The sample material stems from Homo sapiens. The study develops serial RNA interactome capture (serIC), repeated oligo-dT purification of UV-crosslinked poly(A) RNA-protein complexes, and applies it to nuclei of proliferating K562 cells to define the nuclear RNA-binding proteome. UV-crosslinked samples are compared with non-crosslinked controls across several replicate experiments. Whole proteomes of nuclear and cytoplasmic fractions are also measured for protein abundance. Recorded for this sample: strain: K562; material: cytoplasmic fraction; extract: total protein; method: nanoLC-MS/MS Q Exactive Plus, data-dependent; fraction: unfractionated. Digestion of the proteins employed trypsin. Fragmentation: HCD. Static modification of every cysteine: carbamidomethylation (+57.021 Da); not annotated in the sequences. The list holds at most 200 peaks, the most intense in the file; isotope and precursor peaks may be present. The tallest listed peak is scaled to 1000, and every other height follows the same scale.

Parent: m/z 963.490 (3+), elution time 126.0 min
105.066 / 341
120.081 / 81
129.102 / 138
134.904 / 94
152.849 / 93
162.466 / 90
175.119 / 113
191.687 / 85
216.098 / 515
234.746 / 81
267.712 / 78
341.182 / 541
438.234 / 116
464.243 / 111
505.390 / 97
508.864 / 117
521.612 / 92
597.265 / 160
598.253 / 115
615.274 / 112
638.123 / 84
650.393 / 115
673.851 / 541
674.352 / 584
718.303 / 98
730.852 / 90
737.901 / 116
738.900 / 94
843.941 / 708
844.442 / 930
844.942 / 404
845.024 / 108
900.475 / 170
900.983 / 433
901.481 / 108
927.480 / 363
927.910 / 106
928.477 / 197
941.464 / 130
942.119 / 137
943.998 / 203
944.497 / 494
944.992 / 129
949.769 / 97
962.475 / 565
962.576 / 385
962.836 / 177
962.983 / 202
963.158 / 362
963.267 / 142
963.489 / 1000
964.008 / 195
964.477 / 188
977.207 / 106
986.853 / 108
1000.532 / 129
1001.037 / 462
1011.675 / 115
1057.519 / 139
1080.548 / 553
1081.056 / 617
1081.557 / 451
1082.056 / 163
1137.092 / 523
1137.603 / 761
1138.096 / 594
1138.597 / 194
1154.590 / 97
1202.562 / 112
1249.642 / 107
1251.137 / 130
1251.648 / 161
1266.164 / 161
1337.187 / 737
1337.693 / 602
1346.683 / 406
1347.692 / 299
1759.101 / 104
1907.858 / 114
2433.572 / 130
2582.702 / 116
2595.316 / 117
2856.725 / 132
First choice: SQGNDILCLSLPDKPPPQPQQWNVR at M+1 (0.90)
Molecular formula: C126H199N37O39S
Source protein: Condensin-2 complex subunit D3 (NCAPD3, P42695)
Taxon: Homo sapiens
Observed mass: 2887.448 Da (M+1 peak)
Residues whose order the peaks leave open: S1-Q2, G3-N4, D5-I6, P12-D13, P16-Q18, P19-V24
Identified fragments:
175.119 → y1
216.098 → b2
341.182 → PDK internal
438.234 → PDKP internal
464.243 → y7²⁺
597.265 → b6-H2O
598.253 → b6-NH3
615.274 → b6
673.851 → y11²⁺
674.352 → y11²⁺+i
737.901 → y12²⁺
843.941 → y14²⁺
844.442 → y14²⁺+i
844.942 → y14²⁺+2i
900.475 → y15²⁺
900.983 → y15²⁺+i
901.481 → y15²⁺+2i
927.480 → y7
928.477 → y7+i
943.998 → y16²⁺
944.497 → y16²⁺+i
944.992 → y16²⁺+2i
963.158 → p³⁺
963.489 → p³⁺+i
1000.532 → y17²⁺
1001.037 → y17²⁺+i
1080.548 → y18²⁺
1081.056 → y18²⁺+i
1081.557 → y18²⁺+2i
1082.056 → y18²⁺+3i
1137.092 → y19²⁺
1137.603 → y19²⁺+i
1138.096 → y19²⁺+2i
1138.597 → y19²⁺+3i
1249.642 → y10
1251.137 → y21²⁺
1251.648 → y21²⁺+i
1346.683 → y11
1347.692 → y11+i